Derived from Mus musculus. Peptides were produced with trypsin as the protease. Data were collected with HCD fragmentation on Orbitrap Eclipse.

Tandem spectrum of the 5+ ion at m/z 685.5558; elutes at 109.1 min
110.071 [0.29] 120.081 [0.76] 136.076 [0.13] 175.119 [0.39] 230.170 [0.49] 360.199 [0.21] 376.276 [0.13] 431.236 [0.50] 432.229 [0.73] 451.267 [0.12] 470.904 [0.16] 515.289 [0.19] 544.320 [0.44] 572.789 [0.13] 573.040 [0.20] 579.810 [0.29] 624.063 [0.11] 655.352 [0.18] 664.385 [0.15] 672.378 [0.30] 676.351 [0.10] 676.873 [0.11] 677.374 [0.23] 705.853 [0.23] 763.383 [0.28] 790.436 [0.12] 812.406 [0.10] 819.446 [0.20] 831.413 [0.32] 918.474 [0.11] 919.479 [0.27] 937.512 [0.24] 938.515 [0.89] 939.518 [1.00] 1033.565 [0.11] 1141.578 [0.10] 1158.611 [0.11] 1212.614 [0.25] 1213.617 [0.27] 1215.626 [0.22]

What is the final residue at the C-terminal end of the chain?
It is arginine (R).

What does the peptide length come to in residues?
The peptide is 24 residues long.

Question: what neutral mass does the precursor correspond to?
The calculation (m/z − 1.00728) × 5 returns 3422.743 Da.

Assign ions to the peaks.
175.119 y(1)
360.199 y(3)
431.236 y(4)
544.320 y(5)
672.378 y(6)
819.446 y(7)
515.289 b(6)++
1158.611 b(7)
579.810 b(7)++
705.853 b(9)++
470.904 b(9)+++
763.383 b(14)+++
812.406 b(15)+++
831.413 b(16)+++
655.352 y(6)-NH3
1141.578 b(7)-NH3
110.071 immonium H
120.081 immonium F
230.170 tag ion

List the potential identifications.
(+229.16)-RC(+57.02)QILEEHDFK(+229.16)EEDFGLFQLAGQR
Conf.: 0.99
Next best: n/a
Probably co-isolated: (+229.16)-SDPFLELYR, 2+, precursor 684.87. Ions: b(2) 432.229, y(3) 451.267, b(4) 676.351, b(6) 918.474, y(7) 937.512